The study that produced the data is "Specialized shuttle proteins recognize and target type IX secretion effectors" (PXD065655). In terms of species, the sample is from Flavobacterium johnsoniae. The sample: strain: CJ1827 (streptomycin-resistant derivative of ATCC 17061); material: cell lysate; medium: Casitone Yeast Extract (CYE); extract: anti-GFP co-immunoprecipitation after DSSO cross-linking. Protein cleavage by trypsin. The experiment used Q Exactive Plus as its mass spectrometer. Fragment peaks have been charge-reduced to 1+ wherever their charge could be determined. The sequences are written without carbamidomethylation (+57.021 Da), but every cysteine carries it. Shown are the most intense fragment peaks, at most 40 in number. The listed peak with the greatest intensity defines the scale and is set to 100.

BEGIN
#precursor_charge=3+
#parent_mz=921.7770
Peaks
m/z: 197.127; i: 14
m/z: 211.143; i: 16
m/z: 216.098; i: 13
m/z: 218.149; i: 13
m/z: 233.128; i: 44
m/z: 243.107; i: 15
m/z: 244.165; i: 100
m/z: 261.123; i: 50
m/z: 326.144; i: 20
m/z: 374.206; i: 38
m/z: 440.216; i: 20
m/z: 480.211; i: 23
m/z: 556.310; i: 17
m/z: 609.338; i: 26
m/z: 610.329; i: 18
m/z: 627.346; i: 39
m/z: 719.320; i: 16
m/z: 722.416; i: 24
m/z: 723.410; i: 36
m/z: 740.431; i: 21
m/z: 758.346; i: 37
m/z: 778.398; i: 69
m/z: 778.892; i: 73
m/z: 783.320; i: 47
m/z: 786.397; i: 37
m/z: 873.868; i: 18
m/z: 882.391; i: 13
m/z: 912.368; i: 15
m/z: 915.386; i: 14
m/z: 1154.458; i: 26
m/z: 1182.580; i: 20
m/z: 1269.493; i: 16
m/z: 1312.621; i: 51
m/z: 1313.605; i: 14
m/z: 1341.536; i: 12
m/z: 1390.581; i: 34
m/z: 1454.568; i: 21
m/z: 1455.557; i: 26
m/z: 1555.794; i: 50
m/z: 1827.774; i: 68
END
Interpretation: QNTIAVLPVPYLNADNQESSEDM[+15.9949]AK
Reliability: 90%
Close rivals: -
Mods: oxidation on M23; Molecular formula: C117H187N31O44S; Calculated monoisotopic mass: 2762.3069 Da; Cleavages seen: 11 of 24; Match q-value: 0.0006; Taxon: Flavobacterium johnsoniae; Residues whose order the peaks leave open: Q1-N2, T3-V6, P8-V9, P10-L12, N13-A14, N16-Q17, S19-E21, D22-M23, A24-K25
Marked peaks:
m/z 1827.774: y16
m/z 783.320: y7
m/z 627.346: b6
m/z 374.206: internal PYL
m/z 723.410: b7-NH3
m/z 1390.581: y13-CH4SO
m/z 609.338: b6-H2O
m/z 1154.458: y10
m/z 722.416: b7-H2O
m/z 480.211: y4
m/z 740.431: b7
m/z 1454.568: y13
m/z 326.144: b3-H2O
m/z 440.216: b4-NH3
m/z 610.329: b6-NH3
m/z 1269.493: y11
m/z 719.320: y7-CH4SO
m/z 912.368: y8
m/z 243.107: b2
m/z 218.149: y2